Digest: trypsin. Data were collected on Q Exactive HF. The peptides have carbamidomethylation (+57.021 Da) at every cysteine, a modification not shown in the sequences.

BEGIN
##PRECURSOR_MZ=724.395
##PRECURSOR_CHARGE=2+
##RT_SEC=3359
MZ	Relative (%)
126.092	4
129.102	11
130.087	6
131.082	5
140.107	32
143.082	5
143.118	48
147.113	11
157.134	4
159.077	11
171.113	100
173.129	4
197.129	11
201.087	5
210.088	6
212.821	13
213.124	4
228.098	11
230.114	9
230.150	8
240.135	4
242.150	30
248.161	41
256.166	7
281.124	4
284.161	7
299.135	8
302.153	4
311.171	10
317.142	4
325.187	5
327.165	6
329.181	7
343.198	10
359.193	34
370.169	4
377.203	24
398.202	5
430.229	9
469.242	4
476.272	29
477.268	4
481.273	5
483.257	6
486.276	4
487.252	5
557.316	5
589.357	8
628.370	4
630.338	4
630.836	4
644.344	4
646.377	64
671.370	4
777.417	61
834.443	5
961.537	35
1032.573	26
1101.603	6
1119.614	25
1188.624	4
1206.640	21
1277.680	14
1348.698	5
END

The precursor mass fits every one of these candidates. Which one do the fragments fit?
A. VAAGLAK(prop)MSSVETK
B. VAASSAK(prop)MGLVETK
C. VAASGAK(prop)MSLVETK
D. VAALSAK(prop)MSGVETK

The answer is B. Matched b and y fragment ions: 10 for A, 18 for B, 13 for C and 9 for D.

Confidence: probable, 90%
Identified fragments: b2 = 171.113 | y6 = 646.377 | y7 = 777.417 | a2 = 143.118 | y2 = 248.161 | y8 = 961.537 | y3-18 = 359.193 | b3 = 242.150 | y4 = 476.272 | y9 = 1032.573 | y10 = 1119.614 | y3 = 377.203 | y11 = 1206.640 | y12 = 1277.680 | y1 = 147.113 | y1-18 = 129.102 | internal-AS = 159.077 | b4-18 = 311.171 | internal-SAK(prop) = 343.198 | internal-SSAK(prop) = 430.229 | internal-AAS = 230.114 | y5 = 589.357 | y2-18 = 230.150 | internal-AK(prop) = 256.166 | b4 = 329.181 | y10-18 = 1101.603 | y1-17 = 130.087 | internal-AA = 143.082 | b5-18 = 398.202 | y8(2+) = 481.273 | internal-SAK(prop)-18 = 325.187 | internal-AS-28 = 131.082 | b6 = 487.252 | internal-K(prop)MGL = 486.276 | y6-18 = 628.370 | b6-18 = 469.242 | y12-17(2+) = 630.836 | internal-MGL = 302.153 | y11-18 = 1188.624 | b7 = 671.370 | y12-18(2+) = 630.338